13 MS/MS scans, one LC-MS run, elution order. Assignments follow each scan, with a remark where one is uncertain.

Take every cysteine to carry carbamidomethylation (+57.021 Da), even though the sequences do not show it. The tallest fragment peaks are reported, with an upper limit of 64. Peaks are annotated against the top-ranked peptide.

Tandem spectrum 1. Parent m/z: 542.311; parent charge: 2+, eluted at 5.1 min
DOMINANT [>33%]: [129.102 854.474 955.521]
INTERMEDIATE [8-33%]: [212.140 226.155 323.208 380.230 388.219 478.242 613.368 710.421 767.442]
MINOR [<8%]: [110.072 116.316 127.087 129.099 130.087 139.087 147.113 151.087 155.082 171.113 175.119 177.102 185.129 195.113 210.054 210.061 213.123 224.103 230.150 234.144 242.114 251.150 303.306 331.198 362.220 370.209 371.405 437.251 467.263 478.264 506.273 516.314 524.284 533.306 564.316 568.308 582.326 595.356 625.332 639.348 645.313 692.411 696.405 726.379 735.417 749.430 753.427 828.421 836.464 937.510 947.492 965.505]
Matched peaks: 147.113 (y1 +K), 234.144 (y2 +S), 331.198 (y3 +P), 388.219 (y4 +G), 516.314 (y5 +K), 613.368 (y6 +P), 710.421 (y7 +P), 767.442 (y8 +G), 854.474 (y9 +S), 955.521 (y10 +T), 478.264 (y10(2+)), 230.150 (b2 +KT), 568.308 (b6), 696.405 (b7 +K), 753.427 (b8 +G), 937.510 (b10 +PS), 129.102 (y1-H2O), 130.087 (y1-NH3), 370.209 (y4-H2O), 595.356 (y6-H2O), 692.411 (y7-H2O), 749.430 (y8-H2O), 836.464 (y9-H2O), 212.140 (b2-H2O), 213.123 (b2-NH3), 735.417 (b8-H2O), 533.306 (precursor-H2O(2+)), 127.087 (internal GP-CO), 155.082 (internal GP), 195.113 (internal PP), 224.103 (internal SGP-H2O), 226.155 (internal PK), 242.114 (internal SGP), 323.208 (internal PPK), 380.230 (internal GPPK), 467.263 (internal PKGPS), 564.316 (internal PPKGPS)
Top hit: KTSGPPKGPSK
Probability correct: 99%
Theoretical neutral mass: 1082.6084 Da | Protein: Cysteine-rich protein 2 (Crip2, Q9DCT8) | Location: 102-112

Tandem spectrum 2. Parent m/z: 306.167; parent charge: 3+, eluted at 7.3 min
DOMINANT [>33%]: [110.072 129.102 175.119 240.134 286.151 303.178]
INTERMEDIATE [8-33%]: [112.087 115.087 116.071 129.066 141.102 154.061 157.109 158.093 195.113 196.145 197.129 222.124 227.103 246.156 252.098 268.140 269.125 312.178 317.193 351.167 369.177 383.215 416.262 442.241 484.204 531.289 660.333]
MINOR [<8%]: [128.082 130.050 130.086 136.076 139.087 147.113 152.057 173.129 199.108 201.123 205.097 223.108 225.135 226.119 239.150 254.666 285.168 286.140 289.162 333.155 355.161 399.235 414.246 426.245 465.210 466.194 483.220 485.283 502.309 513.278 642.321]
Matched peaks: 175.119 (y1 +R), 303.178 (y2 +Q), 416.262 (y3 +L), 531.289 (y4 +D), 660.333 (y5 +E), 157.109 (y1-H2O), 158.093 (y1-NH3), 285.168 (y2-H2O), 286.151 (y2-NH3), 399.235 (y3-NH3), 513.278 (y4-H2O), 642.321 (y5-H2O), 239.150 (b2-H2O), 240.134 (b2-NH3), 369.177 (b3-NH3), 483.220 (b4-H2O), 484.204 (b4-NH3), 112.087 (R-NH3 immonium)
Top hit: QKEDLQR
Probability correct: 99%
Theoretical neutral mass: 915.4774 Da

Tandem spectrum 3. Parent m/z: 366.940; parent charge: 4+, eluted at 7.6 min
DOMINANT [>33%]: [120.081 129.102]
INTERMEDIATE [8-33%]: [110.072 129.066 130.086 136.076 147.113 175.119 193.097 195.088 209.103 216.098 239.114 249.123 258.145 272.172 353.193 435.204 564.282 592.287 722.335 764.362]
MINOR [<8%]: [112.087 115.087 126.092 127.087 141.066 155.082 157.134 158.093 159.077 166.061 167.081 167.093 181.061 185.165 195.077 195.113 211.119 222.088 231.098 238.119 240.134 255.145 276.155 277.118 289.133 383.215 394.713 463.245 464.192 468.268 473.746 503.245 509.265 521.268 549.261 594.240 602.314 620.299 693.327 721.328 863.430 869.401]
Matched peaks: 147.113 (y1 +K), 276.155 (y2 +E), 564.282 (y4 +CK), 693.327 (y5 +E), 764.362 (y6 +A), 863.430 (y7 +V), 602.314 (b6), 130.086 (y1-NH3), 258.145 (y2-H2O), 129.102 (a2)
Top hit: VGSKTEVAECKEK
Probability correct: 99%
Theoretical neutral mass: 1463.7290 Da | Protein: General transcription factor 3C polypeptide 4 (Gtf3c4, Q8BMQ2) | Location: 116-128

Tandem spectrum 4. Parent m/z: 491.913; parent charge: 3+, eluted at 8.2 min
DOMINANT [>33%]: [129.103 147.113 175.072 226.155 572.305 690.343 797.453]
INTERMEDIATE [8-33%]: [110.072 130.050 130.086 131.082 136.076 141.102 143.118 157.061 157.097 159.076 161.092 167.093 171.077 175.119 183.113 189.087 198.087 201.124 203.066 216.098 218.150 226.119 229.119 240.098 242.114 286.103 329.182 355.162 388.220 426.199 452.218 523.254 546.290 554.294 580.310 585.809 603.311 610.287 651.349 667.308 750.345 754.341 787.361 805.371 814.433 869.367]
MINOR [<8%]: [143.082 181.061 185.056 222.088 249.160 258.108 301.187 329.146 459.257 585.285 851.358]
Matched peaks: 147.113 (y1 +K), 218.150 (y2 +A), 572.305 (y5 +PQE), 797.453 (y7 +PK), 585.809 (y11(2+)), 203.066 (b2 +DS), 129.103 (y1-H2O), 130.086 (y1-NH3), 201.124 (y2-NH3), 329.182 (y3-H2O), 554.294 (y5-H2O), 185.056 (b2-H2O), 286.103 (b3-H2O), 175.072 (a2), 329.146 (internal QEA), 355.162 (internal PQE), 426.199 (internal PQEA), 580.310 (internal PKPQE), 651.349 (internal PKPQEA)
Top hit: DSTSASQPKPQEAK
Probability correct: 90%
Theoretical neutral mass: 1472.7107 Da | Protein: Coiled-coil domain containing 187 (Ccdc187, A0A2I3BPI0) | Location: 1402-1415

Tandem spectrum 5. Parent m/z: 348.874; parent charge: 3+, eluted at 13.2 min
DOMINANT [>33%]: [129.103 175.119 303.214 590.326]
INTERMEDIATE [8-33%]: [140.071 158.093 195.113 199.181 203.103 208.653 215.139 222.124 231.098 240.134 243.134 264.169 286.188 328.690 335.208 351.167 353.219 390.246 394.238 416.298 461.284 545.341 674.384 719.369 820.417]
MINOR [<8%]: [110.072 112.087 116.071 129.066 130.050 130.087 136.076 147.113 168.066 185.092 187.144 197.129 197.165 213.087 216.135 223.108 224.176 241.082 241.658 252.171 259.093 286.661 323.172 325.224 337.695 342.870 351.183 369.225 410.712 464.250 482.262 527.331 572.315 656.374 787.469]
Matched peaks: 175.119 (y1 +R), 303.214 (y2 +K), 416.298 (y3 +L), 208.653 (y3(2+)), 545.341 (y4 +E), 674.384 (y5 +E), 337.695 (y5(2+)), 787.469 (y6 +L), 394.238 (y6(2+)), 158.093 (y1-NH3), 286.188 (y2-NH3), 527.331 (y4-H2O), 264.169 (y4-H2O(2+)), 656.374 (y5-H2O), 328.690 (y5-H2O(2+)), 240.134 (b2-H2O), 353.219 (b3-H2O), 482.262 (b4-H2O), 342.870 (precursor-H2O(3+)), 215.139 (internal LE-CO), 231.098 (internal EE-CO), 241.082 (internal EE-H2O), 243.134 (internal LE), 259.093 (internal EE), 112.087 (R-NH3 immonium)
Top hit: EKLEELKR
Probability correct: 90%
Theoretical neutral mass: 1043.5975 Da

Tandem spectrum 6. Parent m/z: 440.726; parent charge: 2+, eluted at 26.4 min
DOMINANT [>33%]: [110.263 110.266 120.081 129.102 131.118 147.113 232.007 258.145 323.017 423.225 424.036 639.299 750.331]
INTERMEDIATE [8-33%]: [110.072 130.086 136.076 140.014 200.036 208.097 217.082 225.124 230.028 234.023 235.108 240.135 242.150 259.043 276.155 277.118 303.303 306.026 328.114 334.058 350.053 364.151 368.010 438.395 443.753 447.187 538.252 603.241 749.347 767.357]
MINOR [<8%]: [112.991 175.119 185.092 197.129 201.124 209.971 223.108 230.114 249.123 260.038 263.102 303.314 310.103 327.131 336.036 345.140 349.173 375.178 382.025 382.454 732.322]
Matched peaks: 147.113 (y1 +K), 276.155 (y2 +E), 423.225 (y3 +F), 538.252 (y4 +D), 639.299 (y5 +T), 767.357 (y6 +Q), 242.150 (b2 +IQ), 129.102 (y1-H2O), 130.086 (y1-NH3), 258.145 (y2-H2O), 749.347 (y6-H2O), 750.331 (y6-NH3), 375.178 (y6-H2O(2+)), 225.124 (b2-NH3), 327.131 (internal QTD-H2O), 345.140 (internal QTD), 364.151 (internal TDF), 120.081 (F immonium)
Top hit: IQTDFEK
Probability correct: 99%
Theoretical neutral mass: 879.4338 Da | Protein: Splicing factor 3A subunit 3 (Sf3a3, Q9D554) | Location: 213-219

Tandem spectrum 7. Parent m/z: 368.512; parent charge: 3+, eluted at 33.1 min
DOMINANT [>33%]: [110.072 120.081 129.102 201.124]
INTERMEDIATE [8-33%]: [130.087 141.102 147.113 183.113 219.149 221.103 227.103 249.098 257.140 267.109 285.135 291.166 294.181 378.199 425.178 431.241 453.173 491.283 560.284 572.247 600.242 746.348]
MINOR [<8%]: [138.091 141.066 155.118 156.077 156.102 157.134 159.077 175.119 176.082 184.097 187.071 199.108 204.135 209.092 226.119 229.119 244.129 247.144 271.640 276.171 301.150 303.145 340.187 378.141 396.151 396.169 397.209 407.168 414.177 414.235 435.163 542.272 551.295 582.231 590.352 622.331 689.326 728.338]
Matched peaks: none made
Top hit: unassigned

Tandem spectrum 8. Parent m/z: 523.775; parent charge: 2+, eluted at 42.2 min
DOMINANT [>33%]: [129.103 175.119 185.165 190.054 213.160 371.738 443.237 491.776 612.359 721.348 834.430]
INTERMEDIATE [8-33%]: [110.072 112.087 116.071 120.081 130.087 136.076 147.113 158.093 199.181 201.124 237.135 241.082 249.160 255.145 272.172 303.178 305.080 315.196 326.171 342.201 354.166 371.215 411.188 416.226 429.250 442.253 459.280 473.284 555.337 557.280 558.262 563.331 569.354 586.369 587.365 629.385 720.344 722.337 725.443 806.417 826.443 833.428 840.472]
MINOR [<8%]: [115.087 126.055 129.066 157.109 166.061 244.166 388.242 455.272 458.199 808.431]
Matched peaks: 175.119 (y1 +R), 388.242 (y3 +GR), 459.280 (y4 +A), 629.385 (y6 +GL), 315.196 (y6(2+)), 371.738 (y7(2+) +L), 429.250 (y8(2+) +D), 190.054 (b1 +[Acetyl]-M[Oxidation]), 305.080 (b2 +D), 157.109 (y1-H2O), 158.093 (y1-NH3), 371.215 (y3-NH3), 442.253 (y4-NH3), 555.337 (y5-NH3), 612.359 (y6-NH3), 725.443 (y7-NH3), 840.472 (y8-NH3), 241.082 (b2-CH4SO), 354.166 (b3-CH4SO), 411.188 (b4-CH4SO), 808.431 (b8-CH4SO), 491.776 (precursor-CH4SO(2+)), 112.087 (R-NH3 immonium)
Top hit: [Acetyl]-M[Oxidation]DLGLAGRR
Probability correct: 99%
Theoretical neutral mass: 1045.5339 Da | Protein: L-xylulose reductase (Dcxr, Q91X52) | Location: 1-9
Another precursor seems to contribute: VLIYNGNPR (2+, m/z 523.30): 213.160 (b2), 272.172 (y2), 443.237 (y4), 557.280 (y5), 720.344 (y6), 833.428 (y7)

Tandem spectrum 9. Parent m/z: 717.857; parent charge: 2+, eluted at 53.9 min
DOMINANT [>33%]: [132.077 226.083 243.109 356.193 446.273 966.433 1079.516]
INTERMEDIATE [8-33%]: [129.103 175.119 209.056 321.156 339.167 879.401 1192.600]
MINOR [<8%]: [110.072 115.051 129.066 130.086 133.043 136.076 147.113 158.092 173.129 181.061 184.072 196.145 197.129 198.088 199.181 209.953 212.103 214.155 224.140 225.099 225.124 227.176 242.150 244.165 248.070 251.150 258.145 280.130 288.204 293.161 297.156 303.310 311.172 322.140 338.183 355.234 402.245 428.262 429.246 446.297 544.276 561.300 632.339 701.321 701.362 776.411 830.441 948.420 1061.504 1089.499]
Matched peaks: 175.119 (y1 +R), 288.204 (y2 +I), 446.273 (y4 +GT), 561.300 (y5 +D), 632.339 (y6 +A), 879.401 (y8 +CS), 966.433 (y9 +S), 1079.516 (y10 +L), 1192.600 (y11 +L), 243.109 (b2 +NQ), 356.193 (b3 +L), 158.092 (y1-NH3), 428.262 (y4-H2O), 429.246 (y4-NH3), 544.276 (y5-NH3), 701.362 (y7-H2O), 948.420 (y9-H2O), 1061.504 (y10-H2O), 225.099 (b2-H2O), 226.083 (b2-NH3), 338.183 (b3-H2O), 339.167 (b3-NH3), 199.181 (internal LL-CO), 214.155 (internal QL-CO), 227.176 (internal LL), 242.150 (internal QL), 248.070 (internal SC), 355.234 (internal QLL), 133.043 (C(cam) immonium)
Top hit: NQLLSCSADGTIR
Probability correct: 99%
Theoretical neutral mass: 1433.6933 Da | Protein: Striatin-3 (Strn3, Q9ERG2) | Location: 598-610

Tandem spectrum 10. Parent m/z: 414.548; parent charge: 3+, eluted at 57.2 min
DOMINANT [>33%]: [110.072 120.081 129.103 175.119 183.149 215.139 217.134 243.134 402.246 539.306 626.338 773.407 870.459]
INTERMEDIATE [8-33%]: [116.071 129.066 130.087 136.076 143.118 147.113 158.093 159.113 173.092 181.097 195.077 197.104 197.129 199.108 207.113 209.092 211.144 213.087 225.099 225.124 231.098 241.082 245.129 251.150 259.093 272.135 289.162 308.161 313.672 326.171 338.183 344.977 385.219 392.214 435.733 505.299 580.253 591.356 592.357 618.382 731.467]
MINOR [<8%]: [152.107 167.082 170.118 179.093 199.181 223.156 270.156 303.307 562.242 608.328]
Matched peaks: 175.119 (y1 +R), 289.162 (y2 +N), 402.246 (y3 +L), 539.306 (y4 +H), 270.156 (y4(2+)), 626.338 (y5 +S), 313.672 (y5(2+)), 773.407 (y6 +F), 870.459 (y7 +P), 435.733 (y7(2+)), 243.134 (b2 +LE), 158.093 (y1-NH3), 272.135 (y2-NH3), 385.219 (y3-NH3), 608.328 (y5-H2O), 225.124 (b2-H2O), 215.139 (a2), 197.104 (internal SH-CO), 217.134 (internal PF-CO), 223.156 (internal HL-CO), 225.099 (internal SH), 231.098 (internal EE-CO), 241.082 (internal EE-H2O), 245.129 (internal PF), 251.150 (internal HL), 259.093 (internal EE), 338.183 (internal SHL), 110.072 (H immonium), 120.081 (F immonium)
Top hit: LEEPFSHLNR
Probability correct: 99%
Theoretical neutral mass: 1240.6200 Da | Protein: Unconventional myosin-Va (Myo5c, E9Q1F5) | Location: 1243-1252

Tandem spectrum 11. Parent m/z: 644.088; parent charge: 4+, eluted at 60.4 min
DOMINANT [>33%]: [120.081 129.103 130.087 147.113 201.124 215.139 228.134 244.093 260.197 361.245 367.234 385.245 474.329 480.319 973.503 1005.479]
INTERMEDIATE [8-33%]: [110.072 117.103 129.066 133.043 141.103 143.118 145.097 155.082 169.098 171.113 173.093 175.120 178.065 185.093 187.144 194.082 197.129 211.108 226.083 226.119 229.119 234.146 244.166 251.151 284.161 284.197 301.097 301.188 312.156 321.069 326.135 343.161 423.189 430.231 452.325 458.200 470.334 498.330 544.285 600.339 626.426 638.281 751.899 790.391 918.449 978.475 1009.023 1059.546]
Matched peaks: 147.113 (y1 +K), 234.146 (y2 +S), 751.899 (y14(2+)), 973.503 (y19(2+)), 1009.023 (y20(2+) +A), 1059.546 (y21(2+) +T), 228.134 (b2 +VQ), 343.161 (b3 +D), 129.103 (y1-H2O), 130.087 (y1-NH3), 211.108 (b2-NH3), 326.135 (b3-NH3)
Top hit: VQDLTAGGITDIGSERRPEATTASK
Probability correct: 90%
Theoretical neutral mass: 2572.3093 Da | Protein: Alpha-taxilin (Txlna, Q6PAM1) | Location: 485-509

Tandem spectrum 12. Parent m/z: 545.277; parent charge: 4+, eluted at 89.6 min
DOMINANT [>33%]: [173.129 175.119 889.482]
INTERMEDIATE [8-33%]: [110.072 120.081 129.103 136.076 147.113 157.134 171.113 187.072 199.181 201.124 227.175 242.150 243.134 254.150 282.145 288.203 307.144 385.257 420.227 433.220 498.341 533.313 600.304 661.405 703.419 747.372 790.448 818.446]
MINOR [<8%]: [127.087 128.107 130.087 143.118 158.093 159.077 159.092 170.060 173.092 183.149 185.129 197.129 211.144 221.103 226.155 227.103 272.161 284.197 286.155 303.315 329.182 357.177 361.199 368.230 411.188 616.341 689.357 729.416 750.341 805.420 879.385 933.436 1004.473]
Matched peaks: 147.113 (y1 +K), 600.304 (y4 +HCR), 747.372 (y5 +F), 933.436 (y7 +DA), 1004.473 (y8 +A), 227.175 (b2 +II), 284.197 (b3 +G), 129.103 (y1-H2O), 130.087 (y1-NH3), 199.181 (a2), 110.072 (H immonium), 120.081 (F immonium)
Top hit: IIGTLQNSAEFADAFHCRK
Probability correct: 90%
Theoretical neutral mass: 2177.0688 Da | Protein: Neprilysin (Mme, Q61391) | Location: 719-737

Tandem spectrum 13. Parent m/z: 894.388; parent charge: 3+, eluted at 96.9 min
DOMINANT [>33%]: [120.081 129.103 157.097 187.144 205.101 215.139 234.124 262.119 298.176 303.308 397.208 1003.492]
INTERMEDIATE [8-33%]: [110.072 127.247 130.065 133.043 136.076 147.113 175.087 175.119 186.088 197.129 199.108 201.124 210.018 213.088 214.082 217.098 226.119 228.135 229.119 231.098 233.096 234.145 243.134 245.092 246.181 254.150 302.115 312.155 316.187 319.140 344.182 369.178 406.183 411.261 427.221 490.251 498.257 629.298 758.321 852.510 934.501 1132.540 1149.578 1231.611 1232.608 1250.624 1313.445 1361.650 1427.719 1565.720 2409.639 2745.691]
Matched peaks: 147.113 (y1 +K), 234.145 (y2 +S), 397.208 (y3 +Y), 199.108 (y3(2+)), 498.257 (y4 +T), 629.298 (y5 +M), 262.119 (b2 +NF), 319.140 (b3 +G), 129.103 (y1-H2O), 245.092 (b2-NH3), 302.115 (b3-NH3), 758.321 (b14-NH3(2+)), 234.124 (a2), 406.183 (internal PNGH), 110.072 (H immonium), 120.081 (F immonium), 133.043 (C(cam) immonium), 136.076 (Y immonium)
Top hit: NFGQLSMDPNGHSFCSSSVMTYSK
Probability correct: 90%
Theoretical neutral mass: 2680.1356 Da | Protein: Myeloid leukemia factor 1 (Mlf1, Q9QWV4) | Location: 92-115

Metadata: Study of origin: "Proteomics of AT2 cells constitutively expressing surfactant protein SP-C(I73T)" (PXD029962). Source organism: Mus musculus. AT2 cells isolated, proteins extracted by MPLEx, reduced, alkylated, trypsin digested, C18 desalted; nanoLC (70 cm C18) on Q Exactive HF-X, data-dependent HCD, label-free. Recorded for this sample: strain: C57BL/6J; material: isolated lung alveolar type 2 cells; genotype: wild type (WT/CreERT). Proteins were subjected to digestion with trypsin. Fragmentation method: HCD.